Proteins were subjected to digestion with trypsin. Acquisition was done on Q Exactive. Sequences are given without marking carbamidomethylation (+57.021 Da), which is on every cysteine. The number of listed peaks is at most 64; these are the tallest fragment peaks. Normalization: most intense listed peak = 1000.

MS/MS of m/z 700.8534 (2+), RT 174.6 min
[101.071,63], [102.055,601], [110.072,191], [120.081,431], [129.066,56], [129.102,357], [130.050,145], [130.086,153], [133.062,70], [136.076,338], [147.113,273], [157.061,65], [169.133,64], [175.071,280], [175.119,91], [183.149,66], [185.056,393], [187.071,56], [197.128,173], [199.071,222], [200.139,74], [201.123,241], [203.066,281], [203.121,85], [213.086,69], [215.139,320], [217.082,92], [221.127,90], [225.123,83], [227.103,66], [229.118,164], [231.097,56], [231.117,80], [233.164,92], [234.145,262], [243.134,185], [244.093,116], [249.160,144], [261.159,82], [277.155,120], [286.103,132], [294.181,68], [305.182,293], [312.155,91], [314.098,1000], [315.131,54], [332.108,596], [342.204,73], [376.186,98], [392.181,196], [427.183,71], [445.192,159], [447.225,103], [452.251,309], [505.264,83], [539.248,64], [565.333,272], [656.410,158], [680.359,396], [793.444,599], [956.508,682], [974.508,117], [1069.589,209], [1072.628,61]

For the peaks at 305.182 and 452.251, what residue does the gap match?
Observed 147.069, residue mass 147.068, matched to phenylalanine (F).

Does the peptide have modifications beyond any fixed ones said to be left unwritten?
No, there is none to report.

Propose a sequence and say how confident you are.
DSELYLDLFASK
Probability: 99%

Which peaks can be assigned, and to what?
102.055 Imm-E; 120.081 Imm-F; 129.102 y1-H2O; 130.086 y1-NH3; 136.076 Imm-Y; 147.113 y1; 175.071 a2; 185.056 b2-H2O; 199.071 internal-SE-H2O; 201.123 internal-LD-CO; 203.066 b2; 215.139 internal-EL-CO; 217.082 internal-SE; 225.123 internal-EL-H2O; 229.118 internal-LD; 233.164 internal-LF-CO; 234.145 y2; 243.134 internal-EL; 249.160 internal-LY-CO; 261.159 internal-LF; 277.155 internal-LY; 305.182 y3; 314.098 b3-H2O; 332.108 b3; 342.204 internal-LDL; 376.186 internal-DLF; 392.181 internal-YLD; 427.183 b4-H2O; 445.192 b4; 447.225 internal-DLFA; 452.251 y4; 505.264 internal-LYLD; 565.333 y5; 680.359 y6; 793.444 y7; 956.508 y8; 1069.589 y9

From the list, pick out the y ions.
y1, y2, y3, y4, y5, y6, y7, y8 and y9.

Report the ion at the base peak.
m/z 314.098 = b3-H2O; the first 3 residues (DSE), charge 1+ after loss of water.